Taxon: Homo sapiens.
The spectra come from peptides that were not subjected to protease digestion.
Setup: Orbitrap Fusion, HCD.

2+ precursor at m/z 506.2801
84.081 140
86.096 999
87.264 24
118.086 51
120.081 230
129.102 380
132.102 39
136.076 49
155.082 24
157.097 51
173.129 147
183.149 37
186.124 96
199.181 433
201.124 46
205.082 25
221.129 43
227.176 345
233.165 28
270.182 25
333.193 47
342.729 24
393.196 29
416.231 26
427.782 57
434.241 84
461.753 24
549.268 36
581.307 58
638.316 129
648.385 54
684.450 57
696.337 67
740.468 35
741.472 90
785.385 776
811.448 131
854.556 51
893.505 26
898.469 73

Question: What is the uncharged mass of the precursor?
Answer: 1010.546 Da, the result of (m/z minus 1.00728) times 2.

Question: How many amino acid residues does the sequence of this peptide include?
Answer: Number of residues: 9.

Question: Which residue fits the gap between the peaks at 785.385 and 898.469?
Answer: The gap is 113.084, which matches leucine or isoleucine (L/I), residue mass 113.084.

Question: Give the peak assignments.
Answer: 84.081 [Imm-K-NH3] | 86.096 [Imm-L/I] | 120.081 [Imm-F] | 186.124 [internal GK] | 199.181 [a2] | 205.082 [y2] | 227.176 [b2] | 333.193 [internal FGK] | 393.196 [y7 2+] | 434.241 [internal FGKT] | 461.753 [b8 2+] | 638.316 [y6] | 785.385 [y7] | 898.469 [y8]

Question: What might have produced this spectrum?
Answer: ILFGKTFDA
Chance of being right: 99%

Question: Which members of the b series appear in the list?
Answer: b2 and b8.

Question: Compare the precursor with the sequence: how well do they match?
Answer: Calc. m/z 506.2791, error +1.9 ppm.